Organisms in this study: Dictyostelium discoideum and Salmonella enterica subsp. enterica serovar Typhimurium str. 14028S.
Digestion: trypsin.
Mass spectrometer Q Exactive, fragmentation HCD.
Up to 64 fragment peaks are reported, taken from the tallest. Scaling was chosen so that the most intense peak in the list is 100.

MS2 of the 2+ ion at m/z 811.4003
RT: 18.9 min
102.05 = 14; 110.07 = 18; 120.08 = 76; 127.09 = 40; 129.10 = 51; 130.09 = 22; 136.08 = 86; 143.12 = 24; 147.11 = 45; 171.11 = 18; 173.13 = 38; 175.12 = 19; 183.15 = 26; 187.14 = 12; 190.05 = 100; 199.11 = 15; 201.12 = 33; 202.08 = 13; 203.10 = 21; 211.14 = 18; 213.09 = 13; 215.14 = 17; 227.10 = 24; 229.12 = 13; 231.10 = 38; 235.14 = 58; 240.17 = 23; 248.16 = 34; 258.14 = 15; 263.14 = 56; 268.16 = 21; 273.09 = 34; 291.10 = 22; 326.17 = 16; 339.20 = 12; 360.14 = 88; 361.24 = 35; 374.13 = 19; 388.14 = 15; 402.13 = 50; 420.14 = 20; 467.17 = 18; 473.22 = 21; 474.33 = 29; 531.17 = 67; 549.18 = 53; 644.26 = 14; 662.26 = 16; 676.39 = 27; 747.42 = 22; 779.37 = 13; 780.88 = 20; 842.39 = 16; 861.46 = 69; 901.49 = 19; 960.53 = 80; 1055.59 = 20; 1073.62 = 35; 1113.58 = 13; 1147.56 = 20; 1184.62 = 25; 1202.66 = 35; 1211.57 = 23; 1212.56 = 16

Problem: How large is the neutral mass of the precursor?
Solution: 1620.786 Da = 2 × (m/z − 1.00728).

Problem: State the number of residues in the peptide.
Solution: 14 amino acid residues.

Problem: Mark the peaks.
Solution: y1 +K 147.11; y2 +T 248.16; y3 +L 361.24; y4 +I 474.33; y6 +SD 676.39; y7 +A 747.42; y8 +N 861.46; y9 +V 960.53; y10 +I 1073.62; y11 +E 1202.66; b1 +(ac)-M(ox) 190.05; b2 +T 291.10; b3 +E 420.14; b4 +E 549.18; b5 +I 662.26; y1-H2O 129.10; y1-NH3 130.09; b2-CH4SO 227.10; b2-H2O 273.09; b3-H2O 402.13; b4-H2O 531.17; b5-H2O 644.26; LT-CO internal 187.14; DI-CO internal 201.12; TE-CO internal 203.10; TE-H2O internal 213.09; LT internal 215.14; DI internal 229.12; TE internal 231.10; TEE internal 360.14; NASD internal 388.14; TEEI internal 473.22; imm(E) 102.05

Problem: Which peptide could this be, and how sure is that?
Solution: (ac)-M(ox)TEEIVNASDILTK, probability 0.99